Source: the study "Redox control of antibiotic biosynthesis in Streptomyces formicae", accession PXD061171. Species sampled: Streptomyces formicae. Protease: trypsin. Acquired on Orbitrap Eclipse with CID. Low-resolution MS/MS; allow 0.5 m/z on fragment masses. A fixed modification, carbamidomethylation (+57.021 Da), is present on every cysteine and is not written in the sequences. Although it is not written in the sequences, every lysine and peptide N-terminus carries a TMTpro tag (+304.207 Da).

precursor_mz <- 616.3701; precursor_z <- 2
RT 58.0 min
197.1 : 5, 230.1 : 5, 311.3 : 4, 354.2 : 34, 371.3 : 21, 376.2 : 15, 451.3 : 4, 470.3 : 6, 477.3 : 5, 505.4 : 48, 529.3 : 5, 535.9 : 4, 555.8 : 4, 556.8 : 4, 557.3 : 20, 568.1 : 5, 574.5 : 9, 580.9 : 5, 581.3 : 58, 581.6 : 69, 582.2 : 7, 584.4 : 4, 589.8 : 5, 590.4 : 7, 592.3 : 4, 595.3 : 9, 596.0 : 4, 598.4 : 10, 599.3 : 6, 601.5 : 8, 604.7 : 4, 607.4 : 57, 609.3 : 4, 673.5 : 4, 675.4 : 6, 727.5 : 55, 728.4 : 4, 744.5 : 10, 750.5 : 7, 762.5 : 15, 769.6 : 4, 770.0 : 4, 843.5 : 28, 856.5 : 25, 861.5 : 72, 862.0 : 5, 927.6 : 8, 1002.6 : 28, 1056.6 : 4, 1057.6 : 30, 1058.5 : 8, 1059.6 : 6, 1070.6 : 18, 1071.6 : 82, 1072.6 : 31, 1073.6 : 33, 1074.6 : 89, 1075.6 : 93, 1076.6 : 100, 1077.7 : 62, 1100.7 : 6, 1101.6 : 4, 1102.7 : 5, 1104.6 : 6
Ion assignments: y(3)-NH3 354.2, y(3) 371.3, b(1) 376.2, y(4) 470.3, a(2) 477.3, b(2) 505.4, y(5) 557.3, a(3) 590.4, p-H2O++ 607.4, b(4) 675.4, y(7) 727.5, y(7) isotope 728.4, b(5)-H2O 744.5, b(5) 762.5, b(6)-H2O 843.5, y(8) 856.5, b(6) 861.5, b(8) 1057.6, b(8) isotope 1058.5
Top candidate: AELGSVPVR
Confidence in the match: 99%
PTMs: only the fixed ones; Precursor mass error: -0.0 ppm; Explained intensity: 36%; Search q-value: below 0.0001; Source protein: Anhydro-N-acetylmuramic acid kinase (anmK, A0A291QKE1); Protein positions: 306-314; Species: Streptomyces formicae; Observed mass: 1230.726 Da; Order not shown by the fragments: L3-G4, P7-V8